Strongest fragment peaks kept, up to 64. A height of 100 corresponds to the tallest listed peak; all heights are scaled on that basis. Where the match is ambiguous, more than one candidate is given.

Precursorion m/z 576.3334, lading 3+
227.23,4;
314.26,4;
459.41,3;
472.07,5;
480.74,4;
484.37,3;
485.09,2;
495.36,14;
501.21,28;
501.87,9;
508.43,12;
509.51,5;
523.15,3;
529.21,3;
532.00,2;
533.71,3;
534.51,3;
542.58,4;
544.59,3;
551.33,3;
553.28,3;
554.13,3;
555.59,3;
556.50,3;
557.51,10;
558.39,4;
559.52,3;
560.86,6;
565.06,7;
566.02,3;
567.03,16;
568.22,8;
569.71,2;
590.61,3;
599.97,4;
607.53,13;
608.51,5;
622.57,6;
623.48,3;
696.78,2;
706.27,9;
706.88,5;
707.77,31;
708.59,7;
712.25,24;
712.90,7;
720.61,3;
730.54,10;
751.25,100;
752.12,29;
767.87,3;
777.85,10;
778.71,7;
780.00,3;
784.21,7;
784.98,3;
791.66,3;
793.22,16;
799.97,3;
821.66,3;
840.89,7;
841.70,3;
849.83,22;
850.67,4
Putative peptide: LISPEKVPIQYGGLGR (highly likely, 85%); else something unlisted (less likely, 15%)
Mods: none | Chemical formula: C79H131N21O22 | Precursor error: +0.4 ppm | Bond coverage: 3 of 15 | Precursor neutral mass: 1725.978 Da | Order not fixed by the main ion series: P4-Y11, G12-R16
Ions assigned:
y14²⁺: 751.25
y13²⁺: 707.77
y14³⁺: 501.21
b3: 314.26
b2: 227.23
y5: 459.41

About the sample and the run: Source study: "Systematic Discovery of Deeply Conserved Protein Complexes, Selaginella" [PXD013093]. The biological material was derived from Selaginella moellendorffii. Sample conditions: run type: fraction series; material: green tissue; extract: native protein extract, size exclusion chromatography; fraction: SEC fraction 12. The enzyme used for digestion was trypsin. The experiment used Orbitrap Fusion Lumos as its mass spectrometer. Fragment masses are of low resolution, good to about 0.5 m/z.